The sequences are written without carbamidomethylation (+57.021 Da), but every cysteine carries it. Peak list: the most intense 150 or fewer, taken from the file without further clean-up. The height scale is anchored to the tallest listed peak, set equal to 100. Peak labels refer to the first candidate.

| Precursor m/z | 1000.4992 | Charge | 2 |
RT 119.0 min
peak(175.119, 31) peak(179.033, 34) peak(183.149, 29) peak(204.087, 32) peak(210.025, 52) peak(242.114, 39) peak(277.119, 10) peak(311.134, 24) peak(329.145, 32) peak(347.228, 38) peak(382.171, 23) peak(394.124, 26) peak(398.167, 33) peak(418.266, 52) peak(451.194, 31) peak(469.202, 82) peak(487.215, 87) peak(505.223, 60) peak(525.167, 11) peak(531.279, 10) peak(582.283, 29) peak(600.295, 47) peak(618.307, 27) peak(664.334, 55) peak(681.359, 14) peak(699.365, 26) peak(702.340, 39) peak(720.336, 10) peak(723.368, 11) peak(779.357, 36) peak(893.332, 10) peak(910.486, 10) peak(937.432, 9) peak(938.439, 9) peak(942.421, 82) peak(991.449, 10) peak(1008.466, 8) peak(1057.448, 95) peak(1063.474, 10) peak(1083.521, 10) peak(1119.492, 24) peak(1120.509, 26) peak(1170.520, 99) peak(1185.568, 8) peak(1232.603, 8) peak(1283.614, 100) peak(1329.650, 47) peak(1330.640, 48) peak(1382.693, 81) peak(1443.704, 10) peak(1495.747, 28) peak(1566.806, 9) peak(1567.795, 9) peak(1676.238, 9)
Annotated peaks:
* 347.228 = y3 +SIK
* 418.266 = y4 +A
* 664.334 = y6 +MD
* 779.357 = y7 +D
* 942.421 = y8 +Y
* 1057.448 = y9 +D
* 1170.520 = y10 +L
* 1283.614 = y11 +L
* 1382.693 = y12 +V
* 1566.806 = y14 +AI
* 505.223 = b6
* 618.307 = b7 +I
* 329.145 = b4-18
* 487.215 = b6-18
* 600.295 = b7-18
* 699.365 = b8-18
* 394.124 = DYD internal
* 525.167 = DYDM internal
Likeliest peptide: SSATSAIVLLDYDMDASIK (99%)
Modified residues: none
Theoretical neutral mass: 1998.9820 Da
Precursor error: +0.9 ppm
Matched intensity: 54%
Bonds covered: 11 of 18
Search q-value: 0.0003

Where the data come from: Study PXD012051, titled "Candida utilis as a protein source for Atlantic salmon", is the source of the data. Organism(s): Salmo salar. Experimental condition: material: blood plasma. The enzyme used for digestion was trypsin. Instrument = Q Exactive.